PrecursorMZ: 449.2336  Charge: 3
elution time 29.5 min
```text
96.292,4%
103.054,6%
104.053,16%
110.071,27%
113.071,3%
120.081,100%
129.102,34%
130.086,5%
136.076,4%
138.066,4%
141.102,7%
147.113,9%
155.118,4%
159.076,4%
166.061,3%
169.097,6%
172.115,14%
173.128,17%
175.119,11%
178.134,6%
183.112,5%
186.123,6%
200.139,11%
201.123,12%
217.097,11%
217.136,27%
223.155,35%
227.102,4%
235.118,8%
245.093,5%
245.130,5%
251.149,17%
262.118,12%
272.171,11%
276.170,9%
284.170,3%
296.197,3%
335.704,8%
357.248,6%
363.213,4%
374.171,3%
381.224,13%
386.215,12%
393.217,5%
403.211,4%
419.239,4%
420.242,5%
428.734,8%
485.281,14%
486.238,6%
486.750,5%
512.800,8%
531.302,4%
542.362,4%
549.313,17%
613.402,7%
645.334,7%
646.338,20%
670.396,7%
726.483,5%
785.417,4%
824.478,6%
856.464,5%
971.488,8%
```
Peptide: FNIDADK[Carbamidomethyl]VNPR, probability 90%
Elemental formula: C58H92N18O19 | Precursor error: +0.3 ppm | Share of listed intensity explained: 31% | Backbone bonds with an ion: 9 of 10 | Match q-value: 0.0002 | Measured neutral mass: 1344.679 Da | Order not fixed by the main ion series: F1-N2
Ion assignments: 175.12: y1+ +R, 272.17: y2+ +P, 386.22: y3+ +N, 485.28: y4+ +V, 670.40: y5+ +K[Carbamidomethyl], 335.70: y5++, 785.42: y6+ +D, 393.22: y6++, 856.46: y7+ +A, 428.73: y7++, 971.49: y8+ +D, 262.12: b2+ +FN, 245.09: b2-NH3+, 120.08: imm(F)

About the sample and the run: The sample was taken from Escherichia coli. The proteins had been digested by trypsin. Spectra were recorded on Q Exactive using HCD fragmentation.